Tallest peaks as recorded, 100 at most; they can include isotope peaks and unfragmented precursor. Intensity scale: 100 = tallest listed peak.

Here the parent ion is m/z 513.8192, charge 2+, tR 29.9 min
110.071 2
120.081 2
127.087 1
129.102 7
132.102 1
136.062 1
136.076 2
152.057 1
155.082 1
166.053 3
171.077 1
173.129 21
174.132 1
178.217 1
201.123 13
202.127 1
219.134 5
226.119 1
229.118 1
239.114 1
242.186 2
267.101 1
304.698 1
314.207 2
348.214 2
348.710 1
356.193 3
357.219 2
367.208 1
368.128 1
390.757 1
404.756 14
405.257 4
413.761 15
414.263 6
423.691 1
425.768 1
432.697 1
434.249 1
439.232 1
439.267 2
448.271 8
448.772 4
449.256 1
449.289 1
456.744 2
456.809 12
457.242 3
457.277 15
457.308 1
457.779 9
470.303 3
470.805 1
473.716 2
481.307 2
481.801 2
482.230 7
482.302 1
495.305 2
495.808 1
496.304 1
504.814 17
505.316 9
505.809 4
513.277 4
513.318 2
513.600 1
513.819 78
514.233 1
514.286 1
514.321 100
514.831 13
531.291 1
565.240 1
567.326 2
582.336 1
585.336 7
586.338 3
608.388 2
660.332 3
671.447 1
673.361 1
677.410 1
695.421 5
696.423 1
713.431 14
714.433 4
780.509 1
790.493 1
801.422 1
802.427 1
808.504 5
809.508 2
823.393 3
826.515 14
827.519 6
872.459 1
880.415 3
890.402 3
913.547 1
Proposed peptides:
1. SLLKKTHSL, probability 99%
Modifications: none
Elemental formula: C46H83N13O13
Calculated mass: 1025.6233 Da
Precursor mass error: +0.5 ppm
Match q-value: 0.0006
Protein's organism: Homo sapiens
Fragment ions: 132.102 y1, 219.134 y2, 356.193 y3, 457.242 y4, 585.336 y5, 713.431 y6, 357.219 y6^2, 826.515 y7, 413.761 y7^2, 470.303 y8^2, 201.123 b2, 314.207 b3, 671.447 b6, 808.504 b7, 404.756 b7^2, 448.271 b8^2, 439.232 y4-18, 567.326 y5-18, 695.421 y6-18, 348.214 y6-18^2, 348.710 y6-17^2, 790.493 b7-18, 439.267 b8-18^2, 173.129 a2, 780.509 a7, 504.814 precursor-18^2, 513.819 precursor^2, 239.114 int. TH, 242.186 int. LK, 367.208 int. KTH, 495.305 int. KKTH, 110.071 imm. H, 174.132 a2 isotope, 202.127 b2 isotope, 405.257 b7^2 isotope, 414.263 y7^2 isotope, 448.772 b8^2 isotope, 470.805 y8^2 isotope, 496.304 int. KKTH isotope, 505.316 precursor-18^2 isotope, 514.321 precursor^2 isotope, 586.338 y5 isotope, 696.423 y6-18 isotope, 714.433 y6 isotope, 809.508 b7 isotope, 827.519 y7 isotope

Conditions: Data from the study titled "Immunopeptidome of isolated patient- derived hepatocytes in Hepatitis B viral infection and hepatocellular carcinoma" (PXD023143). The analysed material came from Homo sapiens. The sample: extract: HLA-I bound peptides (immunoprecipitation). Digestion enzyme: none used. Instrument and fragmentation method: Orbitrap Fusion Lumos, HCD.